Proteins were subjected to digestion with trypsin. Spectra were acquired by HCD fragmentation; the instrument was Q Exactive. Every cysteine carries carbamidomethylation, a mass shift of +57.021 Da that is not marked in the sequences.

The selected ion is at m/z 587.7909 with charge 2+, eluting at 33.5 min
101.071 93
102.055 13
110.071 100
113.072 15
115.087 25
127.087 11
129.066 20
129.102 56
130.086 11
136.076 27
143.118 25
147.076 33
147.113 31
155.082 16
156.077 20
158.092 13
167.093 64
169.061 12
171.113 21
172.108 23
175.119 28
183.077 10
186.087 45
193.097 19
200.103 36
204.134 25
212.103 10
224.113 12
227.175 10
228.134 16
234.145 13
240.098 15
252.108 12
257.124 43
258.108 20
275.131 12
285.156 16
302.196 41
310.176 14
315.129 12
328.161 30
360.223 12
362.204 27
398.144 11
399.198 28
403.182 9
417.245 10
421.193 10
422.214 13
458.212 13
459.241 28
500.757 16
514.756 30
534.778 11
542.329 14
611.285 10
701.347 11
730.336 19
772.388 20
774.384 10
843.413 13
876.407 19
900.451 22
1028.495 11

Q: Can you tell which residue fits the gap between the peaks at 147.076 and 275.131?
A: The spacing comes out at 128.055. That corresponds to glutamine (Q), residue mass 128.059.

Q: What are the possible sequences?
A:
1. LGQGAHHAAGQAG (prob. 99%)

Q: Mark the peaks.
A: 101.071 imm(Q), 110.071 imm(H), 129.066 y(2)-H2O, 143.118 a(2), 147.076 y(2), 171.113 b(2), 200.103 internal AAG, 257.124 y(3)-H2O, 258.108 y(3)-NH3, 275.131 y(3), 315.129 y(4)-NH3, 328.161 internal AAGQ, 403.182 internal GAHH, 422.214 b(9)^2, 514.756 b(11)^2, 611.285 y(7), 701.347 b(7), 772.388 b(8), 843.413 b(9), 876.407 y(10), 900.451 b(10), 1028.495 b(11)